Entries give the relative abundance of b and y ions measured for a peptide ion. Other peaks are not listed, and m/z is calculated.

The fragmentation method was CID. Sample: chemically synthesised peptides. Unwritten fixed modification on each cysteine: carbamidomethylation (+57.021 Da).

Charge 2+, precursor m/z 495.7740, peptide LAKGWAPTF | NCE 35
166.086 [200] <y1>
185.128 [59] <b2>
267.134 [48] <y2>
313.223 [54] <b3>
314.184 [7] <b6^2>
364.187 [272] <y3>
370.245 [63] <b4>
413.235 [999] <b8^2>
435.224 [185] <y4>
439.232 [19] <y8^2>
556.324 [179] <b5>
627.361 [256] <b6>
678.325 [32] <y6>
724.414 [25] <b7>
806.420 [86] <y7>
825.462 [189] <b8>
877.457 [25] <y8>

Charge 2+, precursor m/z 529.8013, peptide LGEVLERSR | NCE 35
171.113 [112] <b2>
175.119 [98] <y1>
262.151 [238] <y2>
300.155 [296] <b3>
330.693 [51] <y5^2>
380.227 [999] <y6^2>
399.224 [206] <b4>
399.229 [206] <b7^2>
418.252 [484] <y3>
442.745 [13] <b8^2>
444.749 [172] <y7^2>
473.259 [224] <y8^2>
512.308 [394] <b5>
547.295 [120] <y4>
641.350 [87] <b6>
660.379 [105] <y5>
759.447 [40] <y6>
797.452 [108] <b7>
884.484 [198] <b8>
888.490 [10] <y7>
945.511 [17] <y8>

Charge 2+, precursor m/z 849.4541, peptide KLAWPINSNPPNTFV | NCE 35
242.186 [3] <b2>
265.155 [11] <y2>
313.223 [36] <b3>
366.202 [13] <y3>
412.245 [8] <b7^2>
480.245 [5] <y4>
499.303 [465] <b4>
561.309 [4] <b10^2>
577.298 [50] <y5>
596.355 [13] <b5>
666.857 [16] <b12^2>
674.351 [999] <y6>
709.440 [172] <b6>
717.380 [206] <b13^2>
788.394 [94] <y7>
790.915 [397] <b14^2>
823.482 [104] <b7>
875.426 [32] <y8>
910.515 [86] <b8>
989.469 [113] <y9>
1024.557 [804] <b9>
1102.553 [6] <y10>
1121.610 [53] <b10>
1199.605 [568] <y11>
1218.663 [7] <b11>
1332.706 [45] <b12>
1385.685 [97] <y12>
1433.754 [25] <b13>
1456.722 [29] <y13>

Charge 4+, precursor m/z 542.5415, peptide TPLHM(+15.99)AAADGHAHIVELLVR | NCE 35
175.119 [193] <y1>
194.139 [3] <y3^2>
199.108 [67] <b2>
225.129 [131] <b4^2>
250.681 [30] <y4^2>
274.187 [95] <y2>
298.647 [77] <b5^2>
312.192 [72] <b3>
315.203 [36] <y5^2>
326.875 [19] <y8^3>
334.165 [145] <b6^2>
350.554 [10] <y9^3>
364.737 [75] <y6^2>
369.684 [172] <b7^2>
373.506 [42] <b11^3>
387.271 [221] <y3>
396.240 [178] <y10^3>
397.185 [114] <b12^3>
405.202 [59] <b8^2>
415.247 [321] <y11^3>
421.279 [93] <y7^2>
442.872 [168] <b13^3>
449.251 [83] <b4>
453.589 [100] <y12^3>
462.716 [173] <b9^2>
477.269 [238] <y13^3>
480.566 [340] <b14^3>
489.808 [127] <y8^2>
491.227 [128] <b10^2>
500.355 [412] <y4>
513.589 [434] <b15^3>
524.627 [959] <y15^3>
525.327 [788] <y9^2>
556.603 [394] <b16^3>
559.756 [41] <b11^2>
573.638 [174] <y16^3>
594.298 [319] <b17^3>
595.275 [59] <b12^2>
596.286 [75] <b5>
619.325 [515] <y17^3>
622.367 [456] <y11^2>
629.398 [914] <y5>
657.019 [573] <y18^3>
663.804 [774] <b13^2>
667.323 [92] <b6>
679.881 [561] <y12^2>
689.370 [315] <y19^3>
715.399 [949] <y13^2>
720.346 [999] <b14^2>
728.466 [324] <y6>
738.360 [105] <b7>
750.918 [174] <y14^2>
769.880 [77] <b15^2>
786.436 [68] <y15^2>
809.397 [38] <b8>
834.402 [171] <b16^2>
841.551 [93] <y7>
859.954 [59] <y16^2>
924.424 [58] <b9>
928.483 [7] <y17^2>
947.486 [9] <b18^2>
978.609 [16] <y8>
981.446 [14] <b10>
1033.552 [3] <y19^2>
1049.647 [15] <y9>
1118.505 [3] <b11>
1189.542 [12] <b12>

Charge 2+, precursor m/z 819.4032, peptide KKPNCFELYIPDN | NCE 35
248.088 [8] <y2>
257.197 [3] <b2>
345.140 [391] <y3>
354.250 [1] <b3>
388.200 [1] <b6^2>
452.721 [1] <b7^2>
458.225 [56] <y4>
468.293 [2] <b4>
509.263 [5] <b8^2>
590.795 [26] <b9^2>
621.288 [10] <y5>
628.324 [6] <b5>
647.337 [196] <b10^2>
695.863 [29] <b11^2>
734.372 [11] <y6>
753.376 [221] <b12^2>
755.356 [8] <y12^2>
775.392 [21] <b6>
863.415 [6] <y7>
904.435 [31] <b7>
1010.483 [6] <y8>
1017.519 [50] <b8>
1170.514 [1] <y9>
1180.582 [119] <b9>
1284.557 [1] <y10>
1293.666 [999] <b10>
1381.609 [25] <y11>
1505.746 [1] <b12>
1509.704 [4] <y12>

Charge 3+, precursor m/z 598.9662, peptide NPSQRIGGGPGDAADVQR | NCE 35
175.119 [10] <y1>
201.627 [5] <y3^2>
212.103 [96] <b2>
259.140 [4] <y4^2>
292.151 [13] <b5^2>
294.659 [22] <y5^2>
299.135 [25] <b3>
303.178 [55] <y2>
330.177 [12] <y6^2>
348.693 [22] <b6^2>
377.204 [36] <b7^2>
402.246 [207] <y3>
405.714 [24] <b8^2>
416.201 [6] <y8^2>
427.194 [29] <b4>
434.225 [41] <b9^2>
464.728 [437] <y9^2>
482.752 [35] <b10^2>
493.239 [181] <y10^2>
517.273 [482] <y4>
521.749 [163] <y11^2>
550.260 [281] <y12^2>
568.776 [337] <b12^2>
583.295 [112] <b5>
588.310 [876] <y5>
604.294 [18] <b13^2>
606.802 [44] <y13^2>
639.813 [95] <b14^2>
659.347 [416] <y6>
684.853 [309] <y14^2>
696.379 [105] <b6>
697.326 [163] <b15^2>
746.861 [12] <b16^2>
748.882 [999] <y15^2>
753.400 [96] <b7>
774.374 [167] <y7>
792.398 [776] <y16^2>
810.422 [97] <b8>
831.396 [97] <y8>
840.924 [47] <y17^2>
867.443 [141] <b9>
928.448 [67] <y9>
964.496 [4] <b10>
985.470 [12] <y10>
1021.517 [8] <b11>
1042.491 [19] <y11>
1099.513 [31] <y12>
1136.544 [8] <b12>
1212.597 [1] <y13>

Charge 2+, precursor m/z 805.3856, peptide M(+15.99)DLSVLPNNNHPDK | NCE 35
262.140 [10] <y2>
263.070 [27] <b2>
359.193 [87] <y3>
376.154 [157] <b3>
463.186 [31] <b4>
468.220 [10] <y8^2>
496.251 [17] <y4>
562.254 [54] <b5>
574.296 [11] <y10^2>
610.294 [26] <y5>
617.812 [22] <y11^2>
626.293 [10] <b11^2>
674.354 [173] <y12^2>
675.338 [147] <b6>
724.337 [21] <y6>
731.868 [21] <y13^2>
732.333 [21] <b13^2>
772.391 [32] <b7>
838.380 [29] <y7>
886.434 [3] <b8>
935.433 [999] <y8>
1000.477 [3] <b9>
1048.517 [404] <y9>
1114.520 [12] <b10>
1147.585 [108] <y10>
1234.617 [162] <y11>
1251.579 [121] <b11>
1347.702 [9] <y12>
1348.631 [5] <b12>
1462.729 [6] <y13>
1463.658 [11] <b13>

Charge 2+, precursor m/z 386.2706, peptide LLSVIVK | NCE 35
147.113 [11] <y1>
227.175 [384] <b2>
246.181 [12] <y2>
273.186 [7] <y5^2>
314.207 [16] <b3>
329.729 [9] <y6^2>
359.265 [23] <y3>
413.276 [4] <b4>
458.334 [23] <y4>
526.360 [7] <b5>
545.366 [999] <y5>
625.428 [8] <b6>
658.450 [78] <y6>